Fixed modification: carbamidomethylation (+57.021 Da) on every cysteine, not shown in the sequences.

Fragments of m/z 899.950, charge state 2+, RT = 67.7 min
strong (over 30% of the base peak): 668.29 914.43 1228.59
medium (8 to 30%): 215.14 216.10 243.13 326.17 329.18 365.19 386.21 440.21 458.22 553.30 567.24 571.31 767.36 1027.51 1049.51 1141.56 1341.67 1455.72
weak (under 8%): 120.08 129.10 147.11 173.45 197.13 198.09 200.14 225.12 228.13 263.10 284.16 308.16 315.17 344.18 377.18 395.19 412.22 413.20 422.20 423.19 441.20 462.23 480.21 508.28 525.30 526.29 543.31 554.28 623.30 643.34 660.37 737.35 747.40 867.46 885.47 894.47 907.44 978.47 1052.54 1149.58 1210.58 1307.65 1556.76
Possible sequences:
  ELTNISNIFVTSDSMK | firm
Elemental formula: C77H127N19O28S
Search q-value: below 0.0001
Protein match: Glycosyltransferase (SMUL_2555, A0AA86E3G5)
Species: Sulfurospirillum multivorans
Observed mass: 1797.885 Da
Stretches of unproven order: E1-L2, S14-M15
Fragment assignments: 120.08 = immonium F, 129.10 = y1-H2O, 147.11 = y1, 198.09 = TN-H2O internal, 200.14 = NI-CO internal, 215.14 = a2, 216.10 = TN internal, 225.12 = b2-H2O, 228.13 = NI internal, 243.13 = b2, 315.17 = NIS internal, 326.17 = b3-H2O, 329.18 = LTN internal, 344.18 = b3, 365.19 = y3, 440.21 = b4-H2O, 441.20 = b4-NH3, 458.22 = b4, 462.23 = SNIF internal, 480.21 = y4, 543.31 = a5, 553.30 = b5-H2O, 554.28 = b5-NH3, 567.24 = y5, 571.31 = b5, 668.29 = y6, 767.36 = y7, 867.46 = b8-H2O, 885.47 = b8, 914.43 = y8, 1027.51 = y9, 1141.56 = y10, 1210.58 = y11-H2O, 1228.59 = y11, 1341.67 = y12, 1455.72 = y13, 1556.76 = y14

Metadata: The study's record names Sulfurospirillum multivorans and Sulfurospirillum cavolei NBRC 109482. Experimental condition: material: cells; extract: crude extract, short SDS gel cleanup. The digestion used trypsin. Acquisition details: instrument Orbitrap Fusion, fragmentation HCD.